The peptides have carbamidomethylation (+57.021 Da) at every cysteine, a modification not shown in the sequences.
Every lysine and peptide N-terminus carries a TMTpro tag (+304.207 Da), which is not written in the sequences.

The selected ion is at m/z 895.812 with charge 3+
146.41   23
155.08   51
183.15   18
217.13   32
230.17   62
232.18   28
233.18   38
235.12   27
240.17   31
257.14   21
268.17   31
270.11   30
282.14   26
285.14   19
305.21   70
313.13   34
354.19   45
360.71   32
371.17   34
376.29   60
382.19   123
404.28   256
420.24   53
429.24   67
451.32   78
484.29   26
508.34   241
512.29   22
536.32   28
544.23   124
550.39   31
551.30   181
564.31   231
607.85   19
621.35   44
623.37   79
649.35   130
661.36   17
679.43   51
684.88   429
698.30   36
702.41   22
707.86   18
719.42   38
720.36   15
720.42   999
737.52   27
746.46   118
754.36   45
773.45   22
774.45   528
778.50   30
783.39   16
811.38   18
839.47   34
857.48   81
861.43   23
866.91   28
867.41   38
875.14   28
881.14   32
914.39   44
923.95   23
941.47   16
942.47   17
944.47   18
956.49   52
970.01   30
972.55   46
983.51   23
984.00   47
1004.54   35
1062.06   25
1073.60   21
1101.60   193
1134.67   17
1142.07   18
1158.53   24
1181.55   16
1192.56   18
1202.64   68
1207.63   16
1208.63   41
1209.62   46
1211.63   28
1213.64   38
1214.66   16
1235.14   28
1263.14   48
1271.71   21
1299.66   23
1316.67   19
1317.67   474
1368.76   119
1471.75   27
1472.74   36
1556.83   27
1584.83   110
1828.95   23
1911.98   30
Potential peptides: {"VCPLPTTEDPGLPFHPN[Deamidated]GK": "99%"}
PTMs: deamidation on N17; Share of listed intensity explained: 78%; Cleavages seen: 17 of 18; From protein: LanC-like protein 2 (Lancl2, Q9JJK2); Precursor neutral mass: 2684.414 Da; Residues the ladder does not order: P5-T6
Peak labels: 451.32 y1 | 508.34 y2 | 623.37 y3 | 720.42 y4 | 360.71 y4^2 | 857.48 y5 | 429.24 y5^2 | 1004.54 y6 | 1101.60 y7 | 551.30 y7^2 | 607.85 y8^2 | 1271.71 y9 | 1368.76 y10 | 684.88 y10^2 | 1911.98 y15 | 956.49 y15^2 | 404.28 b1 | 564.31 b2 | 661.36 b3 | 774.45 b4 | 972.55 b6 | 1073.60 b7 | 1202.64 b8 | 1317.67 b9 | 1471.75 b11 | 1584.83 b12 | 1828.95 b14 | 983.51 b15^2 | 702.41 y4-H2O | 1299.66 b9-H2O | 376.29 a1 | 536.32 a2 | 746.46 a4 | 1556.83 a12 | 155.08 PG internal | 235.12 HP internal | 257.14 FH-CO internal | 268.17 PGL internal | 270.11 DPG internal | 285.14 FH internal | 371.17 CPL internal | 382.19 PFH internal | 512.29 PGLPF internal | 544.23 PTTED internal | 649.35 PGLPFH internal | 305.21 cleaved tag | 984.00 b15^2 M+1 | 1472.74 b11 M+1

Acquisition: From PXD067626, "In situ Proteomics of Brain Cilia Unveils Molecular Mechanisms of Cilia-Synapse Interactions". The analysed material came from Mus musculus. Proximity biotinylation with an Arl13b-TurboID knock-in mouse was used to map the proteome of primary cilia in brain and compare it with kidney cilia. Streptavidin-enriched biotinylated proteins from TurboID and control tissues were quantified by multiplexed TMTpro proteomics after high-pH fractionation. Recorded for this sample: extract: streptavidin-enriched biotinylated proteins; fraction: fraction 5. Proteolysis was carried out with trypsin. Peptide fragmentation: HCD.